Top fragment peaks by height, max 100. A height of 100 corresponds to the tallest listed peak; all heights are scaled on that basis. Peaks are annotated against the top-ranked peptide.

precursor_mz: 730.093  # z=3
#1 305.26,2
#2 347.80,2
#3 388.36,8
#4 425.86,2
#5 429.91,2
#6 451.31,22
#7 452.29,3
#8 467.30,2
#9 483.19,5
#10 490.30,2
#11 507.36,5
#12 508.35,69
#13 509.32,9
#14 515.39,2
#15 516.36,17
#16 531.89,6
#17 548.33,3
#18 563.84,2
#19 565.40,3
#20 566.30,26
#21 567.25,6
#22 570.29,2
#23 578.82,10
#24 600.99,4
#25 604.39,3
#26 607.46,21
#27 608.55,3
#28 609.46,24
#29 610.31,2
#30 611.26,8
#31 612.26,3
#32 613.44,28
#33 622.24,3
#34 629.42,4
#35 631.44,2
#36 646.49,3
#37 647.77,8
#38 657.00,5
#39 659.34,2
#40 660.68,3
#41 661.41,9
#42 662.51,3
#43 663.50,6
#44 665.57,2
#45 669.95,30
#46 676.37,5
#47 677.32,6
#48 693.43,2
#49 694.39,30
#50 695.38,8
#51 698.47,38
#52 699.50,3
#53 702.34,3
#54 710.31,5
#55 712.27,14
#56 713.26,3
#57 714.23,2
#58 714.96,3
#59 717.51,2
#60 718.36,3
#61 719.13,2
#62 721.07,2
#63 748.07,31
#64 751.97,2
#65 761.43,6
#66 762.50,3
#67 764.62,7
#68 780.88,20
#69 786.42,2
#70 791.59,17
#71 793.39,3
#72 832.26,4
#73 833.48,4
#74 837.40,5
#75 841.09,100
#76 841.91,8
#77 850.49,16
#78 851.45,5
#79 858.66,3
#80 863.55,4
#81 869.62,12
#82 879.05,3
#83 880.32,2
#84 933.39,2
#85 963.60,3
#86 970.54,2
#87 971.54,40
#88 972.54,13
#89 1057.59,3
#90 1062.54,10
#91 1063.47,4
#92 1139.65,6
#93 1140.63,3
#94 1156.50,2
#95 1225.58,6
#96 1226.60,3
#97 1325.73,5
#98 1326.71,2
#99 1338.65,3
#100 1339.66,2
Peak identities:
451.31  y1 +K(+304.21)
508.35  y2 +G
607.46  y3 +V
863.55  y5 +QQ
609.46  y8²⁺ +PAW
646.49  b3 +(+304.21)-VEL
761.43  b4 +D
971.54  b6 +PL
1139.65  b8 +PA
1325.73  b9 +W
791.59  b11²⁺ +QQ
841.09  b12²⁺ +V
869.62  b13²⁺ +G
490.30  y2-H2O
452.29  y1+i
509.32  y2+i
608.55  y3+i
762.50  b4+i
972.54  b6+i
1140.63  b8+i
1326.71  b9+i
Suggested sequence: (+304.21)-VELDPLPAWQQVGK(+304.21), secure
Matched intensity: 42%; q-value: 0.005; From protein: Intercellular adhesion molecule 1 (Icam1, Q00238); Protein positions: 116-129; Neutral mass: 2187.257 Da; Stretches of unproven order: V1-L3, P5-L6, P7-A8

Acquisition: Organism of origin: Rattus norvegicus. Experimental condition: strain: Sprague Dawley; material: supraoptic nucleus (neuronal cell bodies); group: treatments mixed within TMT plex: control and 48 h water deprivation; fraction: 13. Proteolysis: trypsin. MS2 spectra: CID, acquired on Orbitrap Fusion Lumos. MS2 resolution: low (0.5 m/z tolerance).